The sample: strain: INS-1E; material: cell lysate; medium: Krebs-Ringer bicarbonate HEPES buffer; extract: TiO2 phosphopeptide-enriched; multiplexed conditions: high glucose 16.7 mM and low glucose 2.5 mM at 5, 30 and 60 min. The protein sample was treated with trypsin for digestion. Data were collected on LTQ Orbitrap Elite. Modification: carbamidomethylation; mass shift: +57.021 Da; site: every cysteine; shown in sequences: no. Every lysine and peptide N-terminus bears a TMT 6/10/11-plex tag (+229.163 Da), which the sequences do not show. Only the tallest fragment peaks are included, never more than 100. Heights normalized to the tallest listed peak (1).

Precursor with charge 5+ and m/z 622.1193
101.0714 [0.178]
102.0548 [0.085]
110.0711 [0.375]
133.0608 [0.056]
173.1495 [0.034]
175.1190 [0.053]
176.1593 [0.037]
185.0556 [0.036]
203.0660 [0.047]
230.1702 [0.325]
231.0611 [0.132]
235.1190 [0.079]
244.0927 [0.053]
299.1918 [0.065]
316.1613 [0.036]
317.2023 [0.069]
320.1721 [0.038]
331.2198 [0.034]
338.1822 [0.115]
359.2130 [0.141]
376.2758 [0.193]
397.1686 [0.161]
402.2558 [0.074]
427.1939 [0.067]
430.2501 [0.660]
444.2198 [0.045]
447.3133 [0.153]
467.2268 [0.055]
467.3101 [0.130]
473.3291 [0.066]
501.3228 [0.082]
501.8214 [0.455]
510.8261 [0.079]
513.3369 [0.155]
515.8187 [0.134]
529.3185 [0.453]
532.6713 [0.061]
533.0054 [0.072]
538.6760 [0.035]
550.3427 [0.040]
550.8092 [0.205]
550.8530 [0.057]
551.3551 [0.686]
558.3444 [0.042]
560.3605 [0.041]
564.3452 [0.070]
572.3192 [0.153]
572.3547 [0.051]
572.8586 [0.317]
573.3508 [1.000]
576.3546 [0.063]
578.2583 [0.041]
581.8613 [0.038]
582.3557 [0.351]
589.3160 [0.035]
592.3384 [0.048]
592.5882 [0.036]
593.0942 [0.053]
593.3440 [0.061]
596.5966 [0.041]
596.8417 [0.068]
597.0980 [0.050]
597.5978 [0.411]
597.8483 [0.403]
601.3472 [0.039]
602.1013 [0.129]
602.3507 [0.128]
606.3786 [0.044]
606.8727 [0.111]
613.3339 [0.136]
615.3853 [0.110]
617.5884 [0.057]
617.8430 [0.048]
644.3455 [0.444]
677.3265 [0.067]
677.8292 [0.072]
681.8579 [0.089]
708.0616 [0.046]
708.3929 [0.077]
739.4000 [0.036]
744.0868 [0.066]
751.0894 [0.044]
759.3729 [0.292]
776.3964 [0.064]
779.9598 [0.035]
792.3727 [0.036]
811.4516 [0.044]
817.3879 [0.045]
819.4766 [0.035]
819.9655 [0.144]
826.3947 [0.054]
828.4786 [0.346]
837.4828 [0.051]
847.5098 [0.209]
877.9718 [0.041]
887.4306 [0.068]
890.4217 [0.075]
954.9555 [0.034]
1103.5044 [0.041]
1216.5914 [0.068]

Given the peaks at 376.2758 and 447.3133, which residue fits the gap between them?
The distance between the peaks is 71.0375, which fits the residue mass of alanine (A), 71.0371.

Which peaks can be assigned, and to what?
y1 +K 376.2758; y2 +A 447.3133; y3 +E 576.3546; y4++ +K 467.3101; y5++ +S[+79.9663] 550.8092; b1 +E 359.2130; b2 +A 430.2501; b3 +V 529.3185; b4 +D 644.3455; b5 +D 759.3729; b6 +Q 887.4306; b8 +ES 1103.5044; b9 +L 1216.5914; b10++ +H 677.3265; b13++ +PSN 826.3947; b14++ +Q 890.4217; y3-H2O 558.3444; y5-H3PO4++ 501.8214; y6-H3PO4++ 551.3551; y7-H3PO4++ 615.3853; y11-H3PO4++ 828.4786; b13-H2O++ 817.3879; a1 331.2198; a2 402.2558; a3 501.3228; int DD-CO 203.0660; int DD 231.0611; int HP 235.1190; int DQ 244.0927; int SLH-H2O 320.1721; int SLH 338.1822; int PSNQ 427.1939; int ESLH 467.2268; imm. Q 101.0714; imm. E 102.0548; imm. H 110.0711; whole tag 230.1702; b10++ M+1 677.8292

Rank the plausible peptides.
EAVDDQESLHPSNQQVS[+79.9663]KEAK
Est. probability: 0.99

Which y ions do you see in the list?
y1, y2, y3, y4 and y5.

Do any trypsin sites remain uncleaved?
1 skipped, after K18.

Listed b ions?
b1, b2, b3, b4, b5, b6, b8, b9, b10, b13 and b14.

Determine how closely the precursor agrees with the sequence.
Error in ppm: +0.4 (calculated m/z 622.1190).